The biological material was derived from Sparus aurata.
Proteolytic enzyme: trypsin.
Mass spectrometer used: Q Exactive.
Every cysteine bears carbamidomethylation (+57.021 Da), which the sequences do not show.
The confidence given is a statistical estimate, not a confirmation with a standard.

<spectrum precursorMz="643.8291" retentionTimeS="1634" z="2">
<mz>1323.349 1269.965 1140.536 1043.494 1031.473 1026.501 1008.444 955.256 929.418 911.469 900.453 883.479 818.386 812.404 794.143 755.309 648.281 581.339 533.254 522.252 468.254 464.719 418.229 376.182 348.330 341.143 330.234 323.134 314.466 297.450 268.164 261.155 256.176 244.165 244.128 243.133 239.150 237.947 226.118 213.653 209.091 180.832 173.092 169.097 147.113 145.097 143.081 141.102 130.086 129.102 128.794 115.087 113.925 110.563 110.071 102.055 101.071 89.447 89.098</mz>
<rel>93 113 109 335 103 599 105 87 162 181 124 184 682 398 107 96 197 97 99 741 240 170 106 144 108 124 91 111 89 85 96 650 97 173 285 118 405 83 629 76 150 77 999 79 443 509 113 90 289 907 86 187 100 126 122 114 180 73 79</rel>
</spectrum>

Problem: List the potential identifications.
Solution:
* VRPDLCAVDNK - 0.99

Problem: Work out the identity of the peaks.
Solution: 129.102 -> y1-H2O | 130.086 -> y1-NH3 | 147.113 -> y1 | 239.150 -> b2-NH3 | 244.128 -> y2-NH3 | 256.176 -> b2 | 261.155 -> y2 | 376.182 -> y3 | 468.254 -> b4 | 581.339 -> b5 | 812.404 -> b7 | 883.479 -> a8 | 911.469 -> b8 | 1026.501 -> b9 | 1031.473 -> y9 | 1140.536 -> b10
Apparently also in the isolation window: TAAPQGLDDEAAK, charge 2, m/z 643.81; its peaks: 173.092 -> b2 | 418.229 -> y4 | 533.254 -> y5 | 648.281 -> y6 | 818.386 -> y8 | 1043.494 -> y10